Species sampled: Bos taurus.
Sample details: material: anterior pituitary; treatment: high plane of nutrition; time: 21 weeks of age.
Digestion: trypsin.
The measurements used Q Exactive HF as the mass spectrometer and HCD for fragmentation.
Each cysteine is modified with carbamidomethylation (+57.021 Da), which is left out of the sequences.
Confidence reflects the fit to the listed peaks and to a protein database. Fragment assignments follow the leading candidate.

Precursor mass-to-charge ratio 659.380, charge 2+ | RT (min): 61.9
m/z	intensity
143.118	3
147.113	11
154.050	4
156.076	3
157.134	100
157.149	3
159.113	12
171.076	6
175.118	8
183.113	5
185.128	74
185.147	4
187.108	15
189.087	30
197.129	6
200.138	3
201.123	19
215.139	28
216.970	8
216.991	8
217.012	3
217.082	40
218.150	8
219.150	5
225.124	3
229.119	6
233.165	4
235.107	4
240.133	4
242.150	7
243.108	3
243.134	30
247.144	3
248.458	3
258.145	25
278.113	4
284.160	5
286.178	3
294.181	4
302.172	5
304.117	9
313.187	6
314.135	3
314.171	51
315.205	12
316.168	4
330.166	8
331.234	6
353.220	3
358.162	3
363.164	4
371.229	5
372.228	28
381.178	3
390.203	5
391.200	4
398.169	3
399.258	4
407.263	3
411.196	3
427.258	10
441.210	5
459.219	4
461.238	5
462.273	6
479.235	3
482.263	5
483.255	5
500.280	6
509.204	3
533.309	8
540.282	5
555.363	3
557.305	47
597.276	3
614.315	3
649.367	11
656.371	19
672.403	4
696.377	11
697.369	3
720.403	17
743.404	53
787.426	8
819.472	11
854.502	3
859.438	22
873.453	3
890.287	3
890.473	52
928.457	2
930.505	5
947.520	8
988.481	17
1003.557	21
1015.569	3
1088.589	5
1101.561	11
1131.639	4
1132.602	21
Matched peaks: y1 147.113, y2 294.181, y3 407.263, y6 649.367, y7 720.403, y8 819.472, b2 187.108, b3 258.145, b4 371.229, y9-NH3 930.505, b3-H2O 240.133, b4-H2O 353.220, b5-NH3 482.263, a2 159.113
Shortlist:
1. SVALQVAGGQIFK	90%
Monoisotopic mass: 1316.7452 Da | Matched intensity: 12% | Protein match: Elongator complex protein 1 (ELP1, E1BBQ3) | Species: Bos taurus
Likely co-fragmented peptide: SEIEYYAMLAK (2+, m/z 659.32): b2 217.082, y2 218.150, b3 330.166, y3 331.234, y4 462.273, y5 533.309, y6 696.377, y7 859.438, y8 988.481, y9 1101.561